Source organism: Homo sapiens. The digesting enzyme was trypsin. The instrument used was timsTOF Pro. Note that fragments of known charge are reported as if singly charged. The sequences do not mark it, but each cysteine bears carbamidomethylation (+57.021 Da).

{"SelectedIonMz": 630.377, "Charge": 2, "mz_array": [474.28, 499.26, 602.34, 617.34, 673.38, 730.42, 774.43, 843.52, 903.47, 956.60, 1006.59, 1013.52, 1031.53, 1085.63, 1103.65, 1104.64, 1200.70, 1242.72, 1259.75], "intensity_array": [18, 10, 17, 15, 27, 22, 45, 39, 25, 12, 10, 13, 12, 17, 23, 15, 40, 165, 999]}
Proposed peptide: RPYTVILIER (prob. 0.90)
Mods: none
Elemental formula: C58H98N16O15
Monoisotopic mass: 1258.7398 Da
Intensity explained: 75%
Bonds covered: 7 of 9
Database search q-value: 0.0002
Species: Homo sapiens
Precursor neutral mass: 1258.739 Da
Ions assigned: 617.34 b5, 730.42 b6, 843.52 b7, 956.60 b8, 1006.59 y8, 1085.63 b9, 1103.65 y9, 1259.75 p